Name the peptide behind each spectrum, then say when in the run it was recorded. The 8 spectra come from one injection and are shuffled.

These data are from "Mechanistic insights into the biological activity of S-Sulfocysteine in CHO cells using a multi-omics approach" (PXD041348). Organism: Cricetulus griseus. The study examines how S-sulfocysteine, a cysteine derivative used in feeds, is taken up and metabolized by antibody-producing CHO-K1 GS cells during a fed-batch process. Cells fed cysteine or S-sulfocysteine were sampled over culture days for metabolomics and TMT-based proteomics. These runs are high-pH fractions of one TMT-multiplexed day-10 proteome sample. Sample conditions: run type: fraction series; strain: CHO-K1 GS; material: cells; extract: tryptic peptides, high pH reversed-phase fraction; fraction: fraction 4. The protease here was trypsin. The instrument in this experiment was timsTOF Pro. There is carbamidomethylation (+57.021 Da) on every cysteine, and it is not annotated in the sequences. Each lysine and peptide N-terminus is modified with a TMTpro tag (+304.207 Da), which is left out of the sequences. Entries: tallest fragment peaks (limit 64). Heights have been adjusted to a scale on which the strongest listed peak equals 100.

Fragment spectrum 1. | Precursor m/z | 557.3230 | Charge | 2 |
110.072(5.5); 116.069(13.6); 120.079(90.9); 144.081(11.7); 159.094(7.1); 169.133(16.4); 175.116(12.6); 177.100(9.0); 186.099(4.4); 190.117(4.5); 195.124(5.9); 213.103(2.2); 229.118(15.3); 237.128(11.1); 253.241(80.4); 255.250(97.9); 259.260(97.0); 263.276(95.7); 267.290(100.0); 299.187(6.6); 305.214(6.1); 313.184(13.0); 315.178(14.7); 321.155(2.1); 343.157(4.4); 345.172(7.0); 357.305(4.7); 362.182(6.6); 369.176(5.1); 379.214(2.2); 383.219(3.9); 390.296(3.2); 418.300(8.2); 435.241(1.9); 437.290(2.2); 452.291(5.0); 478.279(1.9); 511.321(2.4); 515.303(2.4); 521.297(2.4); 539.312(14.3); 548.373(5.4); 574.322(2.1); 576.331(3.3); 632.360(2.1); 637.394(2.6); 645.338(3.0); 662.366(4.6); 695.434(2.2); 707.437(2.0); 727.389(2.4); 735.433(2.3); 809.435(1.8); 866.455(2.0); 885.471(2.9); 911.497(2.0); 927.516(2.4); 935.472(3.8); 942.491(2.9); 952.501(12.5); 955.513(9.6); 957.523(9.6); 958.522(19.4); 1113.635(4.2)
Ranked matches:
1) FSPVFGR, probable, 95%
Matched peaks:
120.08 → immonium F
175.12 → y1
305.21 → whole tag
362.18 → y3-NH3
379.21 → y3
452.29 → b1
478.28 → y4
511.32 → a2
521.30 → b2-H2O
539.31 → b2
645.34 → y6-NH3
662.37 → y6
735.43 → b4
1113.64 → precursor
Elution time: 97.3 minutes

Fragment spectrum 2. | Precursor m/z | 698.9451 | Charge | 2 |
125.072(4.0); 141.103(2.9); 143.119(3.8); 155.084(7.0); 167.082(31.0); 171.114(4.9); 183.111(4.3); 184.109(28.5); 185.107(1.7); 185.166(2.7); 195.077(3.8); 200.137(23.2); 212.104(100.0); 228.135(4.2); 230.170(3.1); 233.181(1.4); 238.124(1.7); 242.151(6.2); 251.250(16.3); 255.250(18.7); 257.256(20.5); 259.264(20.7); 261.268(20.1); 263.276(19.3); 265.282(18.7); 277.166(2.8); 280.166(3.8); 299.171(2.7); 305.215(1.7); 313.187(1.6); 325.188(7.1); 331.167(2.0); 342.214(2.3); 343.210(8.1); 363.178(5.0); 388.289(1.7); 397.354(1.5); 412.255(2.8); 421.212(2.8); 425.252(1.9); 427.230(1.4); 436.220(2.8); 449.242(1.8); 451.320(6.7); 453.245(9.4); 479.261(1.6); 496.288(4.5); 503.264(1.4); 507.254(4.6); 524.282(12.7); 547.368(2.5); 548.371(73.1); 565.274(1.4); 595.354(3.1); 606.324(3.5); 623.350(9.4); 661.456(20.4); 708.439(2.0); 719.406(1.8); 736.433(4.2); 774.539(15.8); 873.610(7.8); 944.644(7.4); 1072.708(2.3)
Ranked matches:
1) FGNILPK, probable, 95%
Matched peaks:
305.22 → whole tag
451.32 → y1
548.37 → y2
595.35 → a3
606.32 → b3-NH3
623.35 → b3
661.46 → y3
708.44 → a4
719.41 → b4-NH3
736.43 → b4
774.54 → y4
Elution time: 168.3 minutes

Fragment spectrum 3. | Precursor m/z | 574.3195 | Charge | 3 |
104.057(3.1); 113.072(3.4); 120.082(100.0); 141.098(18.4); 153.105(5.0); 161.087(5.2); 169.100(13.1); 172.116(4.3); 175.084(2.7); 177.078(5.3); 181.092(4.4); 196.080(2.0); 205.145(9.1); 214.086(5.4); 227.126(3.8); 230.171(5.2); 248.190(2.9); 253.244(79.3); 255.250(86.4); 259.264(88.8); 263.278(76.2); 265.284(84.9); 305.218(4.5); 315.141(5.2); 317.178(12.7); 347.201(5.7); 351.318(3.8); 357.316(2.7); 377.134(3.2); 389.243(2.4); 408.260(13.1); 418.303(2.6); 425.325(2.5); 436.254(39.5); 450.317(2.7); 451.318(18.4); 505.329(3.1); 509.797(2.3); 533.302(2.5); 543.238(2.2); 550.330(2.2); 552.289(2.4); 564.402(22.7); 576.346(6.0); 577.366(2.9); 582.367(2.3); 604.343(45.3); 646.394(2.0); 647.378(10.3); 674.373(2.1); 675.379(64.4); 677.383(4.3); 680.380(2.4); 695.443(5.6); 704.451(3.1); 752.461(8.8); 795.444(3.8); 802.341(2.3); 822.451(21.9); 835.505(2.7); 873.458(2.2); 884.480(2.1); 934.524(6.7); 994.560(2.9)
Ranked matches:
1) MPAAFM(ox)GMLK, secure, 99%
Matched peaks:
120.08 → immonium F
408.26 → a1
436.25 → b1
451.32 → y1
533.30 → b2
564.40 → y2
576.35 → a3
604.34 → b3
675.38 → b4
695.44 → y3
752.46 → y4
822.45 → b5
835.51 → y5-CH4SO
Elution time: 130.3 minutes

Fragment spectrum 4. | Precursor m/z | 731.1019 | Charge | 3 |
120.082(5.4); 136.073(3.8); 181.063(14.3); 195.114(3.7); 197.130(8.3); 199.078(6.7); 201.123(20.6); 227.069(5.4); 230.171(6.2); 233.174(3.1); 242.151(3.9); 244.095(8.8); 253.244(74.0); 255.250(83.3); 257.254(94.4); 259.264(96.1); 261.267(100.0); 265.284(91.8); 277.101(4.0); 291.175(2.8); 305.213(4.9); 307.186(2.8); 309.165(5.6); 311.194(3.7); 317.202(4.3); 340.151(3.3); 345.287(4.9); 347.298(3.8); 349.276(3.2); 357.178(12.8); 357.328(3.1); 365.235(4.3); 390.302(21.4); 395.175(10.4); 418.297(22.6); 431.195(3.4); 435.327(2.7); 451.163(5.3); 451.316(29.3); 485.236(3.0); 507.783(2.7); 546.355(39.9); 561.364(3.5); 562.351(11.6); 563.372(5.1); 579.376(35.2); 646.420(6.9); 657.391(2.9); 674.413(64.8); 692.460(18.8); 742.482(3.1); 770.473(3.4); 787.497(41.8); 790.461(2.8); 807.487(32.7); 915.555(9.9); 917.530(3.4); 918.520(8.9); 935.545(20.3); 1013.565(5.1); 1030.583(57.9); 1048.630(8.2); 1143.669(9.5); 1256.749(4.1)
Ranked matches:
1) IQQLQDILQDLQK, secure, 99%
Matched peaks:
305.21 → whole tag
357.18 → int(LQD)
390.30 → a1
418.30 → b1
451.32 → y1
485.24 → int(QLQD)
546.36 → b2
561.36 → y2-H2O
562.35 → y2-NH3
579.38 → y2
646.42 → a3
657.39 → b3-NH3
674.41 → b3
692.46 → y3
770.47 → b4-NH3
787.50 → b4
790.46 → y4-NH3
807.49 → y4
915.56 → b5
917.53 → y5-H2O
918.52 → y5-NH3
935.55 → y5
1030.58 → b6
1048.63 → y6
1143.67 → b7
1256.75 → b8
Elution time: 169.0 minutes

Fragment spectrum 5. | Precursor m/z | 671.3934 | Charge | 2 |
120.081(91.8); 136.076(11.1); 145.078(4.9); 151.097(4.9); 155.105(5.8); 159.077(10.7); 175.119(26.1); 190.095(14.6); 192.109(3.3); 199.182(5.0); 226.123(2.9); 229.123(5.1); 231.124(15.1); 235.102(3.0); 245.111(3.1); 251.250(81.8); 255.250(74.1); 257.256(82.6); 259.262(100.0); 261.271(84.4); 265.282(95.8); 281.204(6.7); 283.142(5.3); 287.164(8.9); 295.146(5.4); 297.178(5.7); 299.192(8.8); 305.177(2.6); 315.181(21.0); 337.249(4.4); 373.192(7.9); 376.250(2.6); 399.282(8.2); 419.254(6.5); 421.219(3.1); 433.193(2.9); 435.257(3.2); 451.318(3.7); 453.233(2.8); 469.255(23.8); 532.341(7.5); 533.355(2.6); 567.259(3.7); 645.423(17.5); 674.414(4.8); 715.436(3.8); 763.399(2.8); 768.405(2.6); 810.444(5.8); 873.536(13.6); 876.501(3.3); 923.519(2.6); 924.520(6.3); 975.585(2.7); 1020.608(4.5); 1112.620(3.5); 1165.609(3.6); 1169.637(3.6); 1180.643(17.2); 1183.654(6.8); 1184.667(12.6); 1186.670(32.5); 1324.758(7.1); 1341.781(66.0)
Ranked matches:
1) NLLIDFFR, secure, 99%
Matched peaks:
120.08 → immonium F
175.12 → y1
419.25 → b1
469.26 → y3
532.34 → b2
567.26 → y4-NH3
645.42 → b3
810.44 → y6
873.54 → b5
1020.61 → b6
1341.78 → precursor
Elution time: 161.9 minutes

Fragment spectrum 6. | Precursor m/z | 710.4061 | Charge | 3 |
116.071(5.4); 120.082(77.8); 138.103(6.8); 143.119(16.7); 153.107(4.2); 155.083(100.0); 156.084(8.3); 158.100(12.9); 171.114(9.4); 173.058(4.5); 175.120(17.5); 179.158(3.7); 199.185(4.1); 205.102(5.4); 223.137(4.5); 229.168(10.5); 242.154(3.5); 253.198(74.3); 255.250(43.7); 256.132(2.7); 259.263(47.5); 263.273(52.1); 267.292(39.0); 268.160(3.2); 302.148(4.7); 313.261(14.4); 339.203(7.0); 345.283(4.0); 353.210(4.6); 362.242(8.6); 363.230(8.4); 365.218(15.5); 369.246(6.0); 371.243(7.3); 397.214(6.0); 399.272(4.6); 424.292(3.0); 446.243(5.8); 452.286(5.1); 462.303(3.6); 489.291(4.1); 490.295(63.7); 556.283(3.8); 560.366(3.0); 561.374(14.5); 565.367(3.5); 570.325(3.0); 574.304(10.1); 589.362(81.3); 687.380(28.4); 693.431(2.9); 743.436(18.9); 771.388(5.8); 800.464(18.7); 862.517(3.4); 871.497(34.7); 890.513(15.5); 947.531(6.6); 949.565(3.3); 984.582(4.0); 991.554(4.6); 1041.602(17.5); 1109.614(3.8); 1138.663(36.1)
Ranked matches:
1) GQVPGFTPGLAILQVGDR, secure, 99%
Matched peaks:
120.08 → immonium F
143.12 → int(GL-CO)
155.08 → int(PG)
171.11 → int(GL)
173.06 → int(GD)
175.12 → y1
256.13 → int(TPG)
302.15 → int(PGF)
339.20 → int(PGLA)
362.24 → b1
446.24 → y4
452.29 → int(PGLAI)
462.30 → a2
490.30 → b2
556.28 → y5-H2O
561.37 → a3
574.30 → y5
589.36 → b3
687.38 → y6
743.44 → b5
800.46 → y7
862.52 → a6
871.50 → y8
890.51 → b6
984.58 → y9
991.55 → b7
1041.60 → y10
1138.66 → y11
Elution time: 149.4 minutes

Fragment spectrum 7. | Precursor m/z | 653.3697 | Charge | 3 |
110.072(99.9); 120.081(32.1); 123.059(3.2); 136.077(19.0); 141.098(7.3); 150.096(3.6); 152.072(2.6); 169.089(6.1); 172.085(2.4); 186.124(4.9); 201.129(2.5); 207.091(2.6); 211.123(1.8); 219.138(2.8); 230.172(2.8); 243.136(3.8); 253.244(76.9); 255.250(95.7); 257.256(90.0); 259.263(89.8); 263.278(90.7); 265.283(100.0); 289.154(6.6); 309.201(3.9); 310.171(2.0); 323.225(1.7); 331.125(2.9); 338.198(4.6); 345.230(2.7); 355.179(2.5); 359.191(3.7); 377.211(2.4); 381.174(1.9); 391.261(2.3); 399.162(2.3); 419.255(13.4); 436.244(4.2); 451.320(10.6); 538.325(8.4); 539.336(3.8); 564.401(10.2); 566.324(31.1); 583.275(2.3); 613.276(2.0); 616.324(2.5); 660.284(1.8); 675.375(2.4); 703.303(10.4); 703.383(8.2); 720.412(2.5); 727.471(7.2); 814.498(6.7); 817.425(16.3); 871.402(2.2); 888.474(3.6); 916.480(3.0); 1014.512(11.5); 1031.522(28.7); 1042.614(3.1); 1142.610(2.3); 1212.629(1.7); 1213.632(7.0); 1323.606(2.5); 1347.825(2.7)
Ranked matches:
1) NFHNVDISYLK, secure, 99%
Matched peaks:
110.07 → immonium H
120.08 → immonium F
136.08 → immonium Y
391.26 → a1
419.26 → b1
451.32 → y1
538.33 → a2
564.40 → y2
566.32 → b2
616.32 → b8^2
703.38 → b3
727.47 → y3
814.50 → y4
817.43 → b4
916.48 → b5
1014.51 → b6-NH3
1031.52 → b6
1042.61 → y6
1213.63 → b8-H2O
Elution time: 105.4 minutes

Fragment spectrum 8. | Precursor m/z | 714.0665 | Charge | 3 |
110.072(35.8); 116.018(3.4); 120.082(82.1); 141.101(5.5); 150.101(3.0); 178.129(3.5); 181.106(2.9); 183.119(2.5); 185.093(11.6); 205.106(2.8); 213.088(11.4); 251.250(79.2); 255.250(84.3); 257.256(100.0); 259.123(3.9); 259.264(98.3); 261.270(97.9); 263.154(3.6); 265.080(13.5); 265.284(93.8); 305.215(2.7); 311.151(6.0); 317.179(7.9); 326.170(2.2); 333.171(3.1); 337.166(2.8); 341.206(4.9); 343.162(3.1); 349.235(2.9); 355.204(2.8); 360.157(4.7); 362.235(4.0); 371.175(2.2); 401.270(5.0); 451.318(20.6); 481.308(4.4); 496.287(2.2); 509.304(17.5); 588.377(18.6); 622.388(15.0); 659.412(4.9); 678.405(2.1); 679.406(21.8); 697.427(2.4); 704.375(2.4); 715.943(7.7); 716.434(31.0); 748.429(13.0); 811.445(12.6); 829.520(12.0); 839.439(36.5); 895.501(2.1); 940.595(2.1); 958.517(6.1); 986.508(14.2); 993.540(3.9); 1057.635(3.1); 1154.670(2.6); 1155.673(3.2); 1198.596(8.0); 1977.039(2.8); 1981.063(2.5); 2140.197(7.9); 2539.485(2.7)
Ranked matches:
1) GFLGCFPDIIGAHK, secure, 99%
Matched peaks:
110.07 → immonium H
120.08 → immonium F
305.22 → whole tag
326.17 → int(PDI)
360.16 → int(FPD)
362.24 → b1
451.32 → y1
481.31 → a2
509.30 → b2
588.38 → y2
622.39 → b3
659.41 → y3
679.41 → b4
716.43 → y4
811.45 → a5
829.52 → y5
839.44 → b5
958.52 → a6
986.51 → b6
1057.64 → y7
1154.67 → y8
1155.67 → y8 isotope
1198.60 → b8
Elution time: 144.3 minutes